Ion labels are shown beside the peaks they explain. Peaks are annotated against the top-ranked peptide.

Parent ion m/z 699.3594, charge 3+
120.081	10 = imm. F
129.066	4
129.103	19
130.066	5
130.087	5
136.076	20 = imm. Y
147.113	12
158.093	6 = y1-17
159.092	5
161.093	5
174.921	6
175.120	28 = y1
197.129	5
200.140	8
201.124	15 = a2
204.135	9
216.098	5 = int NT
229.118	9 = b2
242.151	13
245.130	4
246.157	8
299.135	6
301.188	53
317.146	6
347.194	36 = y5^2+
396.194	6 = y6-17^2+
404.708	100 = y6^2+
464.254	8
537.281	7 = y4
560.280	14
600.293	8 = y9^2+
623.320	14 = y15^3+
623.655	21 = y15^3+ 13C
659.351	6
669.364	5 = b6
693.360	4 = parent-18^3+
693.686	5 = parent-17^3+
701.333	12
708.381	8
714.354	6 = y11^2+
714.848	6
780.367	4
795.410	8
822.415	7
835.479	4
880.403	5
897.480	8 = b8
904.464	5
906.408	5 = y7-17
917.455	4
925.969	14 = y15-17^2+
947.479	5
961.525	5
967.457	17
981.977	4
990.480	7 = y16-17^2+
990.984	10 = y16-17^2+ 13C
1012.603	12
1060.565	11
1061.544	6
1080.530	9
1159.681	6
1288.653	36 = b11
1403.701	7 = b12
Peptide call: VEGNLRVEYLDDRNTFR (confidence 90%)
PTMs: none
Mass error: +5.6 ppm
Bonds covered: 7 of 16
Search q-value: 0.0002
Source protein: Cellular tumor antigen p53 (TP53, P04637)
Protein positions: 197-213
Species: Homo sapiens
Measured neutral mass: 2095.056 Da
Residues whose order the peaks leave open: V1-E2, G3-R6, V7-E8, Y9-D11, N14-F16
Probably co-isolated: TSQLGDSPFYPGK/2 at m/z 698.84, with 147.113: y1; 204.135: y2; 301.188: y3; 317.146: b3; 464.254: y4; 795.410: y7; 967.457: y9

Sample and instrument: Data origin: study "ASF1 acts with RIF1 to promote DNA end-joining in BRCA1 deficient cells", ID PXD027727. Sample organism: Homo sapiens. Protein digestion was performed with trypsin. Note that the data were acquired on Q Exactive HF with HCD fragmentation.